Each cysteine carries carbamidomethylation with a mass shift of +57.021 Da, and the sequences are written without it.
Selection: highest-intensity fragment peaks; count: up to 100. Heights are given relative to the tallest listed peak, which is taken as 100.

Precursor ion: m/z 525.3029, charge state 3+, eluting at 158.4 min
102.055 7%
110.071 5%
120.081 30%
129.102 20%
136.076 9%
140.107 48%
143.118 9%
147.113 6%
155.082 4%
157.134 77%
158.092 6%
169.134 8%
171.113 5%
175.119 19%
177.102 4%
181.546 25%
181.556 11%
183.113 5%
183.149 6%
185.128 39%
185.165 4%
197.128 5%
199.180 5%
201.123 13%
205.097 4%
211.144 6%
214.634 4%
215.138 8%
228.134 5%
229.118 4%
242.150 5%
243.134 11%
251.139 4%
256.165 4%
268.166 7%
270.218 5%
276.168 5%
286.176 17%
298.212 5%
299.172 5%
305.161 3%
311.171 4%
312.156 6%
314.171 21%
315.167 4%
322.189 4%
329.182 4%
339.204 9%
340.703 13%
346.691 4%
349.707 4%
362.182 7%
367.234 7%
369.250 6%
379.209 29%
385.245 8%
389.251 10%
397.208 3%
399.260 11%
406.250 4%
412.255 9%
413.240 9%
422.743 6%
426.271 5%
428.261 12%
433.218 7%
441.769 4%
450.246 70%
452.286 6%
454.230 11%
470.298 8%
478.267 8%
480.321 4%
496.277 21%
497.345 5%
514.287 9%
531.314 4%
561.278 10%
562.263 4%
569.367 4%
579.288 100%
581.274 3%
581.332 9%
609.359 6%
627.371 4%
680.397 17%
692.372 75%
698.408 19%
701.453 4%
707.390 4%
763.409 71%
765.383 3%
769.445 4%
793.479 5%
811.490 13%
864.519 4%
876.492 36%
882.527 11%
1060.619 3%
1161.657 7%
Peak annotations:
m/z 175.119: y1
m/z 322.189: y2
m/z 379.209: y3
m/z 450.246: y4
m/z 579.288: y5
m/z 692.372: y6
m/z 346.691: y6 2+
m/z 763.409: y7
m/z 876.492: y8
m/z 1060.619: y9
m/z 1161.657: y10
m/z 581.332: y10 2+
m/z 185.128: b2
m/z 314.171: b3
m/z 413.240: b4
m/z 514.287: b5
m/z 698.408: b6
m/z 349.707: b6 2+
m/z 811.490: b7
m/z 406.250: b7 2+
m/z 882.527: b8
m/z 441.769: b8 2+
m/z 158.092: y1-NH3
m/z 305.161: y2-NH3
m/z 362.182: y3-NH3
m/z 433.218: y4-NH3
m/z 561.278: y5-H2O
m/z 562.263: y5-NH3
m/z 496.277: b5-H2O
m/z 680.397: b6-H2O
m/z 340.703: b6-H2O 2+
m/z 793.479: b7-H2O
m/z 864.519: b8-H2O
m/z 157.134: a2
m/z 286.176: a3
m/z 385.245: a4
m/z 177.102: internal GF-CO
m/z 183.113: internal VT-H2O
m/z 201.123: internal VT
m/z 205.097: internal GF
m/z 215.138: internal LE-CO
m/z 229.118: internal EV
m/z 243.134: internal LE
m/z 270.218: internal K[Propionyl]L-CO
m/z 298.212: internal K[Propionyl]L
m/z 369.250: internal K[Propionyl]LA
m/z 399.260: internal TK[Propionyl]L
m/z 470.298: internal TK[Propionyl]LA
m/z 102.055: E immonium
m/z 120.081: F immonium
Hits: {"ALEVTK[Propionyl]LAIEAGFR": "90%"}
PTMs: propionylation on K6; Precursor error: -0.4 ppm; Intensity explained: 71%; Backbone bonds with an ion: 12 of 13; Protein match: Aldo-keto reductase family 1 member C3 (AKR1C3, P42330); Taxon: Homo sapiens; Stretches of unproven order: A1-L2

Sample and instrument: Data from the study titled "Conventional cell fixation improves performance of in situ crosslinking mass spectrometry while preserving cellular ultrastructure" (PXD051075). The study covers Escherichia coli and Homo sapiens. The sample: strain: A549; material: cells; treatment: no fixation; dose: 1 mM labeling reagent; time: 30 min labeling; medium: Ham's F-12K with 10% FBS. Proteins were proteolysed with trypsin. Fragment spectra were generated by HCD and measured on Orbitrap Eclipse.